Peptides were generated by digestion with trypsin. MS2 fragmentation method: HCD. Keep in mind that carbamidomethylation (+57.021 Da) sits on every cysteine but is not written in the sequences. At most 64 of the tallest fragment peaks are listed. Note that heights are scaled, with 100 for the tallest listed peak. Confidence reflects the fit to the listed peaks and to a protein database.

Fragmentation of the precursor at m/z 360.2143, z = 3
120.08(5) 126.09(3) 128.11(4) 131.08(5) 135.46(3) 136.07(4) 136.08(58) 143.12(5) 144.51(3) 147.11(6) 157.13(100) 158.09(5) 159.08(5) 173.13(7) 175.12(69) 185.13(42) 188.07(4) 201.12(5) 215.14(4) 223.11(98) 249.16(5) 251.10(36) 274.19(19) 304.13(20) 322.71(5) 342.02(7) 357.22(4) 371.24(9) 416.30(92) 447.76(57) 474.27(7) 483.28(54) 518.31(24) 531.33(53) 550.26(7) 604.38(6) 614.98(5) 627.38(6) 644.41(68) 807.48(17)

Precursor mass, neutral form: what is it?
1077.621 Da. Working: subtract the proton mass 1.00728 from the m/z, then multiply by 3.

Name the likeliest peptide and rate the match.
{"LASYLEKVR": "90%"}

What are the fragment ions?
{"175.12": "y1", "274.19": "y2", "531.33": "y4", "644.41": "y5", "322.71": "y5++", "807.48": "y6", "447.76": "y7++", "483.28": "y8++", "185.13": "b2", "158.09": "y1-NH3", "627.38": "y5-NH3", "474.27": "y8-H2O++", "157.13": "a2", "131.08": "AS-CO internal", "159.08": "AS internal", "223.11": "SY-CO internal", "251.10": "SY internal", "136.08": "immonium Y"}

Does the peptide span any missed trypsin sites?
The number of missed sites is 1: after K7.

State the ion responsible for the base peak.
The ion at m/z 157.13 is a2, corresponding to the first 2 residues (LA), charge 1+, minus CO.